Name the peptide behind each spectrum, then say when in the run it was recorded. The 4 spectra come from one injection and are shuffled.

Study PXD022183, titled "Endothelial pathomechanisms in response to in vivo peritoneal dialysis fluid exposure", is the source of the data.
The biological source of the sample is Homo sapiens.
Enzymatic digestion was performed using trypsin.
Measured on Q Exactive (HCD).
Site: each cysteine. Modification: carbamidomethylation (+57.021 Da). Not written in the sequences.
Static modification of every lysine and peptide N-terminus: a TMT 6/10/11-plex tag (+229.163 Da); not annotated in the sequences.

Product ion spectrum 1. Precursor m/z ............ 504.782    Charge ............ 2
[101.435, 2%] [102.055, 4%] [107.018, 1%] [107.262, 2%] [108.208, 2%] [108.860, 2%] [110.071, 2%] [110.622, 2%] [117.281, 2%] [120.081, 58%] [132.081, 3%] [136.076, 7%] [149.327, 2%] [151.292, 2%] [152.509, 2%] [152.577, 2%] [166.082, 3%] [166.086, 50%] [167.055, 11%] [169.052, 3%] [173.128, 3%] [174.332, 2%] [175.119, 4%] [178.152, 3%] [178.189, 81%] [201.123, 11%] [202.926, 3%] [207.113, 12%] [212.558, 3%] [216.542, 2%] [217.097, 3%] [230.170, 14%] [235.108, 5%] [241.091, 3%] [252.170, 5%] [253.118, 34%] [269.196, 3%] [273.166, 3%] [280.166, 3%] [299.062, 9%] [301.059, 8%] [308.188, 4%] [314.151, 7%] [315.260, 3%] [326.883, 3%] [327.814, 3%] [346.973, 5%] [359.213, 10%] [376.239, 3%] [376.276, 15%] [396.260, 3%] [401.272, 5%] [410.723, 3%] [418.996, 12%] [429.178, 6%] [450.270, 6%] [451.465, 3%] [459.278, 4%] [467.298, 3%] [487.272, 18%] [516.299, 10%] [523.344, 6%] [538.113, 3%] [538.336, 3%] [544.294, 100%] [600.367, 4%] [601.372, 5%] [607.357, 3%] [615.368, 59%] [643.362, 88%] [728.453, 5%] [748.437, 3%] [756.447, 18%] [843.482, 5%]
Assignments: 166.086 -> y1, 253.118 -> y2, 359.213 -> b1, 487.272 -> b2, 544.294 -> b3, 643.362 -> b4, 756.447 -> b5, 843.482 -> b6, 235.108 -> y2-H2O, 459.278 -> a2, 516.299 -> a3, 615.368 -> a4, 728.453 -> a5, 173.128 -> int. LS-CO, 201.123 -> int. LS, 102.055 -> imm. E, 120.081 -> imm. F, 230.170 -> whole tag
First choice: EQGVLSF
Match confidence: 0.98
Other possibilities: n/a
Retention time: 89.3 min

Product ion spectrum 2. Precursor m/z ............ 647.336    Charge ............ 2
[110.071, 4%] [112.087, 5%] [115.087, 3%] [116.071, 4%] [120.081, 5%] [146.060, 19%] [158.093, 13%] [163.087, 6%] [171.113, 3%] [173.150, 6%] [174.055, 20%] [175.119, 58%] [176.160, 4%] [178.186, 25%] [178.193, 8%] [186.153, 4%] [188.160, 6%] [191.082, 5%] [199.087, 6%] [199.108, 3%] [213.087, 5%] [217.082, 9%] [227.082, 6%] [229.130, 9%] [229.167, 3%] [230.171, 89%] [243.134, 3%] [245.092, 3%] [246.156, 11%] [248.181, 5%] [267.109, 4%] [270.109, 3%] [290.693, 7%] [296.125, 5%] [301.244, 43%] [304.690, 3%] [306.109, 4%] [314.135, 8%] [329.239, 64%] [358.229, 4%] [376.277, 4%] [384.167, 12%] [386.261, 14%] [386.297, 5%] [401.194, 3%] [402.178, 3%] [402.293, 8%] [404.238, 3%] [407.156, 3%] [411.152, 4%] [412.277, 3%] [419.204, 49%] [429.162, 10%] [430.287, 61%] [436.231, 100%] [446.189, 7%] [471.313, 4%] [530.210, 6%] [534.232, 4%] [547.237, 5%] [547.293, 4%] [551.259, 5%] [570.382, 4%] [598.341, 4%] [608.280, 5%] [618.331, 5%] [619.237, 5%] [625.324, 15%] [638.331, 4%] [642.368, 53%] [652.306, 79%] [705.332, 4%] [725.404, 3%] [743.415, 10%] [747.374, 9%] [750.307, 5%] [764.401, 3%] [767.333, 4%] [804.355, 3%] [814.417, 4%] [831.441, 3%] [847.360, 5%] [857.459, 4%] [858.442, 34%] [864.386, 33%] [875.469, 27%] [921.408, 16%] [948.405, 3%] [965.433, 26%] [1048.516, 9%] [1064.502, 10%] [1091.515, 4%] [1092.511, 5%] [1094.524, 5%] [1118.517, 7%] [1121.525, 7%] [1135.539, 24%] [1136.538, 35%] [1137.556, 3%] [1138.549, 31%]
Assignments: 175.119 -> y1, 246.156 -> y2, 436.231 -> y3, 551.259 -> y4, 652.306 -> y5, 767.333 -> y6, 384.167 -> y6^2+, 864.386 -> y7, 965.433 -> y8, 329.239 -> b1, 430.287 -> b2, 642.368 -> b4, 743.415 -> b5, 858.442 -> b6, 1048.516 -> b7, 158.093 -> y1-NH3, 229.130 -> y2-NH3, 419.204 -> y3-NH3, 534.232 -> y4-NH3, 750.307 -> y6-NH3, 847.360 -> y7-NH3, 948.405 -> y8-NH3, 412.277 -> b2-H2O, 725.404 -> b5-H2O, 301.244 -> a1, 402.293 -> a2, 638.331 -> precursor-H2O^2+, 171.113 -> int. TP-CO, 199.108 -> int. TP, 213.087 -> int. PD, 217.082 -> int. DT, 296.125 -> int. TPD-H2O, 306.109 -> int. DW[Trp->Kynurenin], 314.135 -> int. TPD, 407.156 -> int. TDW[Trp->Kynurenin], 429.162 -> int. PDTD, 619.237 -> int. PDTDW[Trp->Kynurenin], 112.087 -> imm. R-NH3, 230.171 -> whole tag
First choice: VTPDTDW[Trp->Kynurenin]AR
Match confidence: 0.90
Other possibilities: n/a
Retention time: 54.1 min

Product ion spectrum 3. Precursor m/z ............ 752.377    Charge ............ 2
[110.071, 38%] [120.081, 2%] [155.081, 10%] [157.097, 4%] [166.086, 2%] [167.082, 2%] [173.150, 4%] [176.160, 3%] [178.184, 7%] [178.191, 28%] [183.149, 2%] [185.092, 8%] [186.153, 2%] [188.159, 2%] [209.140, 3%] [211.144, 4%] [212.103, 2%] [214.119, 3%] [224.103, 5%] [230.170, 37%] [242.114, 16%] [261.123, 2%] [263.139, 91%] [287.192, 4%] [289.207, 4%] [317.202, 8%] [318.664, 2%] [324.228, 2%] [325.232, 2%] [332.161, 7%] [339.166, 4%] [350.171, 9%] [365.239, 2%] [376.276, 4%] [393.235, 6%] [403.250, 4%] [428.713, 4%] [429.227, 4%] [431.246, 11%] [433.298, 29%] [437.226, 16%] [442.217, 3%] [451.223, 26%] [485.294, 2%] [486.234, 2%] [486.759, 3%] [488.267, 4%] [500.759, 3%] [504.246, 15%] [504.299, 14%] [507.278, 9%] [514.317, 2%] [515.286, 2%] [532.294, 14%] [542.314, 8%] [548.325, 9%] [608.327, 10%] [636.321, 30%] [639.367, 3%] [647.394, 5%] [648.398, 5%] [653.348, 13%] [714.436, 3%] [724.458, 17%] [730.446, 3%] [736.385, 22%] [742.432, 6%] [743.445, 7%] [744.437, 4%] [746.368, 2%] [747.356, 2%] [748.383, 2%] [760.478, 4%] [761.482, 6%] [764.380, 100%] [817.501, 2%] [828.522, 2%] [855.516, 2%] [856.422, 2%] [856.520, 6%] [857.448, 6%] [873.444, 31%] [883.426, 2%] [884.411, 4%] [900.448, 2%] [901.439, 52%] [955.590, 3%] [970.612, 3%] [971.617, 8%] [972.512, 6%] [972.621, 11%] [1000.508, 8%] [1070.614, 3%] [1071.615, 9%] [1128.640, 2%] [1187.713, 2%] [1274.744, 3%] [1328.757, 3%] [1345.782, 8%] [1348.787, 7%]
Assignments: 166.086 -> y1, 263.139 -> y2, 350.171 -> y3, 504.246 -> y5, 393.235 -> b1, 507.278 -> b2, 636.321 -> b3, 764.380 -> b4, 901.439 -> b5, 451.223 -> b5^2+, 1000.508 -> b6, 500.759 -> b6^2+, 332.161 -> y3-H2O, 486.234 -> y5-H2O, 746.368 -> b4-H2O, 747.356 -> b4-NH3, 883.426 -> b5-H2O, 884.411 -> b5-NH3, 442.217 -> b5-H2O^2+, 365.239 -> a1, 608.327 -> a3, 736.385 -> a4, 873.444 -> a5, 972.512 -> a6, 155.081 -> int. PG, 157.097 -> int. SP-CO, 167.082 -> int. SP-H2O, 185.092 -> int. SP, 224.103 -> int. PGS-H2O, 242.114 -> int. PGS, 339.166 -> int. PGSP, 110.071 -> imm. H, 120.081 -> imm. F, 230.170 -> whole tag
First choice: YNEQHVPGSPF
Match confidence: 0.99
Other possibilities: n/a
Retention time: 68.5 min

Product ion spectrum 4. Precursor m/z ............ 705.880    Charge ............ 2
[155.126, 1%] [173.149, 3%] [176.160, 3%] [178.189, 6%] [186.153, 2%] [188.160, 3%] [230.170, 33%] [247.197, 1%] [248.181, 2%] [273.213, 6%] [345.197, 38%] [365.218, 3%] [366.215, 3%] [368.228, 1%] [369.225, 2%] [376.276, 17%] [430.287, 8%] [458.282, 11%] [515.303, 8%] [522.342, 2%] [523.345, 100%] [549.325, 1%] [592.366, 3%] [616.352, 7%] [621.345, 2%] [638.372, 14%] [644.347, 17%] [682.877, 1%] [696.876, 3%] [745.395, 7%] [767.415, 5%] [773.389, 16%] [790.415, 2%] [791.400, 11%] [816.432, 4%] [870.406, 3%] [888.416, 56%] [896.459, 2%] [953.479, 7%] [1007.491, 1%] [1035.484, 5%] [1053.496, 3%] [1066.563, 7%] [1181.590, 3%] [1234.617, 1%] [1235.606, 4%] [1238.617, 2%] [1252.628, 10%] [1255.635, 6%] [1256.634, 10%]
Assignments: 376.276 -> y1, 523.345 -> y2, 638.372 -> y3, 767.415 -> y4, 896.459 -> y5, 953.479 -> y6, 1066.563 -> y7, 345.197 -> b1, 458.282 -> b2, 515.303 -> b3, 644.347 -> b4, 773.389 -> b5, 888.416 -> b6, 1035.484 -> b7, 621.345 -> y3-NH3, 870.406 -> b6-H2O, 430.287 -> a2, 616.352 -> a4, 745.395 -> a5, 1007.491 -> a7, 696.876 -> precursor-H2O^2+, 230.170 -> whole tag
First choice: DLGEEN[Deamidated]FK
Match confidence: 0.99
Other possibilities: n/a
Retention time: 67.0 min